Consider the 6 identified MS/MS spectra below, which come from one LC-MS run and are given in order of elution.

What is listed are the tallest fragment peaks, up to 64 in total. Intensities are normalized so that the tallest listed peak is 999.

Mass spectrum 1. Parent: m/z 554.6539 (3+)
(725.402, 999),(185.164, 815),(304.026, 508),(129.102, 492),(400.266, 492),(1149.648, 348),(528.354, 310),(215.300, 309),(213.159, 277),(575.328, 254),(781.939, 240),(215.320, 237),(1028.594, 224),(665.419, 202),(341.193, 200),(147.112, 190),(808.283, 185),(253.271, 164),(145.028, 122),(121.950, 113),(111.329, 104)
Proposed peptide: VLSGGVDANALHKPKR, 90%
Precursor mass error: +1.6 ppm
Intensity explained: 53%
Protein: Transcription termination factor Rho (rho, A0AAI8QH47)
Neutral mass: 1660.940 Da
Fragment annotation: 400.266 [y3], 665.419 [y5], 1149.648 [y10], 575.328 [y10(2+)], 725.402 [y14(2+)], 781.939 [y15(2+)], 213.159 [b2], 185.164 [a2]

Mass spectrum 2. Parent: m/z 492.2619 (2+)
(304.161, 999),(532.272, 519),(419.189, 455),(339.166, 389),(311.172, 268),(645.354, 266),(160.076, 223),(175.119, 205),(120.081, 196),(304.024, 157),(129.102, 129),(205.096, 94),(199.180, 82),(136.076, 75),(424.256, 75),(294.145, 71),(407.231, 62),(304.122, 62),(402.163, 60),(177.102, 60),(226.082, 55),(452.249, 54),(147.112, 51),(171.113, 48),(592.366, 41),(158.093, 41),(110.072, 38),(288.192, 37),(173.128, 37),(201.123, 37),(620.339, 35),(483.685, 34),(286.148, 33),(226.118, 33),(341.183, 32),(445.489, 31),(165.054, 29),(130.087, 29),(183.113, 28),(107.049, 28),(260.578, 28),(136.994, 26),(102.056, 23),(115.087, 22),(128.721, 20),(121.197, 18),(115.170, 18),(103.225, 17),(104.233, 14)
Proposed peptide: [Gln->pyro-Glu]-QNLLIDER, 99%
Precursor mass error: +0.9 ppm
Intensity explained: 64%
Protein: Lipoprotein (HCBAA847_0715, A0AAI8MLV0)
Neutral mass: 982.509 Da
Fragment annotation: 175.119 [y1], 304.161 [y2], 419.189 [y3], 532.272 [y4], 645.354 [y5], 226.082 [b2], 339.166 [b3], 452.249 [b4], 158.093 [y1-NH3], 286.148 [y2-H2O], 402.163 [y3-NH3], 311.172 [a3], 424.256 [a4], 102.056 [imm(E)]

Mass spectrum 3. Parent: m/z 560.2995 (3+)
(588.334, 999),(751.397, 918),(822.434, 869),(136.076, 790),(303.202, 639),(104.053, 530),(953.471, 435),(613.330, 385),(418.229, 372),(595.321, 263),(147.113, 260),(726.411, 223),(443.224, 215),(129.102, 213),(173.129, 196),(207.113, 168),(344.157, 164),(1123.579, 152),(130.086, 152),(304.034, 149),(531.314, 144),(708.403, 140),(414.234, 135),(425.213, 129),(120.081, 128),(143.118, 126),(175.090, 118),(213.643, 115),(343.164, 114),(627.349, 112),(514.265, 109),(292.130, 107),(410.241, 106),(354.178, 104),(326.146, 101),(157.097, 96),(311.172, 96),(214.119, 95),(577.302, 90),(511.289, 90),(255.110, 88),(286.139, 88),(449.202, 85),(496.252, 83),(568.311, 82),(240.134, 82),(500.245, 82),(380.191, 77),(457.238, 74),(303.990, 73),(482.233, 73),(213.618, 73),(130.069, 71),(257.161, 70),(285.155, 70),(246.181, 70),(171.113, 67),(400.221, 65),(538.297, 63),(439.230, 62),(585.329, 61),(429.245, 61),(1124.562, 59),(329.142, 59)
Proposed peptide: VGGASAIGLMAYGIDGVK, 99%
Precursor mass error: +0.4 ppm
Intensity explained: 75%
Protein: Histidinol dehydrogenase (hisD, A0AAI8QGV1)
Neutral mass: 1677.877 Da
Fragment annotation: 147.113 [y1], 246.181 [y2], 303.202 [y3], 418.229 [y4], 531.314 [y5], 588.334 [y6], 751.397 [y7], 822.434 [y8], 953.471 [y9], 1123.579 [y11], 157.097 [b2], 214.119 [b3], 285.155 [b4], 443.224 [b6], 613.330 [b8], 726.411 [b9], 130.086 [y1-NH3], 400.221 [y4-H2O], 354.178 [b5-H2O], 425.213 [b6-H2O], 538.297 [b7-H2O], 595.321 [b8-H2O], 708.403 [b9-H2O], 129.102 [a2], 257.161 [a4], 143.118 [int(IG-CO)], 171.113 [int(IG)], 286.139 [int(GID)], 292.130 [int(AYG)], 343.164 [int(GIDG)], 449.202 [int(YGID)], 104.053 [imm(M)], 136.076 [imm(Y)]

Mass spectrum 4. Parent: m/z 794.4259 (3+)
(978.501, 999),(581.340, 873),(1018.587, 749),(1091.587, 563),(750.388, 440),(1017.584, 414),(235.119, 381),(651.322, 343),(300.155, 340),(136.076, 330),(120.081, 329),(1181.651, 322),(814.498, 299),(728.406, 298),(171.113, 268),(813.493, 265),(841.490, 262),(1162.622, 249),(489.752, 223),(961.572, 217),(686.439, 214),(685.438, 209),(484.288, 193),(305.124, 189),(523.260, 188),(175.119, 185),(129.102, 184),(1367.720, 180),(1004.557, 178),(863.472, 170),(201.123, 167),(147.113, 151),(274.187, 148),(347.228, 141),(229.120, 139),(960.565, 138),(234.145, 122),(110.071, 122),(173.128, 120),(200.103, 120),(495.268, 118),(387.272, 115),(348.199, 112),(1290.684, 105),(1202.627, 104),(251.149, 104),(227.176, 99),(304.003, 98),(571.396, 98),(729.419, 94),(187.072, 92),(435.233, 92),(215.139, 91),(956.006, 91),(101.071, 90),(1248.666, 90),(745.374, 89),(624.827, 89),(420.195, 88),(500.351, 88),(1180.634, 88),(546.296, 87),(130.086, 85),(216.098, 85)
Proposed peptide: SLNHAQVLDLAQSYLFPHISK, 99%
Precursor mass error: +0.8 ppm
Intensity explained: 62%
Protein: Hydrogenase (NiFe) small subunit (HydA) (HCBAA847_1797, A0AAI8MK58)
Neutral mass: 2380.256 Da
Fragment annotation: 147.113 [y1], 234.145 [y2], 347.228 [y3], 484.288 [y4], 581.340 [y5], 728.406 [y6], 841.490 [y7], 1004.557 [y8], 201.123 [b2], 523.260 [b5], 651.322 [b6], 750.388 [b7], 863.472 [b8], 978.501 [b9], 489.752 [b9(2+)], 1091.587 [b10], 546.296 [b10(2+)], 1162.622 [b11], 1290.684 [b12], 129.102 [y1-H2O], 130.086 [y1-NH3], 1202.627 [y10-NH3], 173.128 [a2], 495.268 [a5], 200.103 [int(AQ)], 216.098 [int(QS)], 229.120 [int(LD)], 235.119 [int(PH)], 251.149 [int(HI)], 300.155 [int(DLA)], 435.233 [int(PHIS)], 101.071 [imm(Q)], 110.071 [imm(H)], 120.081 [imm(F)], 136.076 [imm(Y)]

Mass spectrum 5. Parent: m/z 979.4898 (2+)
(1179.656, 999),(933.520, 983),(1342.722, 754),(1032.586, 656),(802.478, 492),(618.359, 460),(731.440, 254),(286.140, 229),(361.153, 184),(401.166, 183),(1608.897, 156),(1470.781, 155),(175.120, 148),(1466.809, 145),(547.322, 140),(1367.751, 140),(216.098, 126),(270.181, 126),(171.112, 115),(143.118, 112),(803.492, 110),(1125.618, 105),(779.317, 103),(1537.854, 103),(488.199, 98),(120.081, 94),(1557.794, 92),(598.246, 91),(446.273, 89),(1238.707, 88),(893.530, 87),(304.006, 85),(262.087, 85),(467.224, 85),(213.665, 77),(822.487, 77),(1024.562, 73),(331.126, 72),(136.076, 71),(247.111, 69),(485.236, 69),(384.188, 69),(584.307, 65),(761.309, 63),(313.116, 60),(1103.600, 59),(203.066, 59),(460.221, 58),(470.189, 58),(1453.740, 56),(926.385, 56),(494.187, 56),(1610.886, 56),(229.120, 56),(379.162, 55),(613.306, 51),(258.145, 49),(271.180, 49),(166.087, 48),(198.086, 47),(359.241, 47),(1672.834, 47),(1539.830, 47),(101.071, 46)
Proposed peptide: DGLDSQYFVMAIATSALR, 99%
Precursor mass error: +1.8 ppm
Intensity explained: 78%
Protein: Glycerol-3-phosphate dehydrogenase [NAD(P)+] (gpsA, A0AAI8QHT1)
Neutral mass: 1956.965 Da
Fragment annotation: 175.120 [y1], 359.241 [y3], 446.273 [y4], 547.322 [y5], 618.359 [y6], 731.440 [y7], 802.478 [y8], 933.520 [y9], 1032.586 [y10], 1179.656 [y11], 1342.722 [y12], 1470.781 [y13], 1557.794 [y14], 1672.834 [y15], 286.140 [b3], 401.166 [b4], 488.199 [b5], 779.317 [b7], 926.385 [b8], 271.180 [y2-NH3], 1453.740 [y13-NH3], 470.189 [b5-H2O], 598.246 [b6-H2O], 761.309 [b7-H2O], 258.145 [a3], 143.118 [int(GL-CO)], 171.112 [int(GL)], 198.086 [int(SQ-H2O)], 203.066 [int(DS)], 216.098 [int(SQ)], 229.120 [int(LD)], 313.116 [int(DSQ-H2O)], 331.126 [int(DSQ)], 361.153 [int(SQY-H2O)], 379.162 [int(SQY)], 494.187 [int(DSQY)], 101.071 [imm(Q)], 120.081 [imm(F)], 136.076 [imm(Y)]

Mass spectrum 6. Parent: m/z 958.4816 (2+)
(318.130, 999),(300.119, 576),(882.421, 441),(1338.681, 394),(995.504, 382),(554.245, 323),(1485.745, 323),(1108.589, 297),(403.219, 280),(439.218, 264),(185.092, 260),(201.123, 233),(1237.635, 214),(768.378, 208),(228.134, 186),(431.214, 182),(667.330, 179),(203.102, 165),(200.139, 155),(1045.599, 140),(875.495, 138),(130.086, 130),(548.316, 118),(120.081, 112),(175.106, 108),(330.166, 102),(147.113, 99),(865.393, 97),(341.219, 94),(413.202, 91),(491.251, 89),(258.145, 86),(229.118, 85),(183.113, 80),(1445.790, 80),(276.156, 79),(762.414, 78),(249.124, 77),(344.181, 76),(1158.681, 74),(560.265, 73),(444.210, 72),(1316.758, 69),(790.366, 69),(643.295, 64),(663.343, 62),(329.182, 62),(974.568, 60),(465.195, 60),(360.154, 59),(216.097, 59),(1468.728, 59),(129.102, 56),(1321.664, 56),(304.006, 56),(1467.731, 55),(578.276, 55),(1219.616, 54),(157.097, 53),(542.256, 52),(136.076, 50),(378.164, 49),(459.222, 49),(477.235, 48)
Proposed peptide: TTDIFTELLNTLDYEK, 99%
Precursor mass error: +1.3 ppm
Intensity explained: 86%
Protein: Flagellar secretion chaperone FliS (fliS, A0AAI8QHK8)
Neutral mass: 1914.949 Da
Fragment annotation: 147.113 [y1], 276.156 [y2], 439.218 [y3], 554.245 [y4], 667.330 [y5], 768.378 [y6], 882.421 [y7], 995.504 [y8], 1108.589 [y9], 1237.635 [y10], 1338.681 [y11], 1485.745 [y12], 203.102 [b2], 318.130 [b3], 431.214 [b4], 578.276 [b5], 129.102 [y1-H2O], 130.086 [y1-NH3], 258.145 [y2-H2O], 865.393 [y7-NH3], 1219.616 [y10-H2O], 1321.664 [y11-NH3], 1467.731 [y12-H2O], 1468.728 [y12-NH3], 185.092 [b2-H2O], 300.119 [b3-H2O], 413.202 [b4-H2O], 790.366 [b7-H2O], 175.106 [a2], 403.219 [a4], 200.139 [int(LN-CO)], 201.123 [int(DI-CO)], 216.097 [int(NT)], 228.134 [int(LN)], 229.118 [int(DI)], 249.124 [int(FT)], 329.182 [int(LNT)], 330.166 [int(TDI)], 341.219 [int(LLN)], 344.181 [int(TEL)], 360.154 [int(FTE-H2O)], 378.164 [int(FTE)], 444.210 [int(NTLD)], 477.235 [int(TDIF)], 491.251 [int(IFTE)], 120.081 [imm(F)], 136.076 [imm(Y)]

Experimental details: organism=Helicobacter cinaedi CCUG 18818 = ATCC BAA-847. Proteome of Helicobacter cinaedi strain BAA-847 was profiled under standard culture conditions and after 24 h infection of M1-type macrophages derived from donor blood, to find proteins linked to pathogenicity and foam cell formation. Bacterial cells lysed in SDS/urea, reduced with DTT, alkylated with iodoacetamide, trypsin digested, StageTip desalted; nanoLC on 50 cm C18 column, Q Exactive HF-X DDA top-15 HCD; Mascot and X! Tandem search. Conditions of this sample: strain: ATCC BAA-847. The sample was digested using trypsin.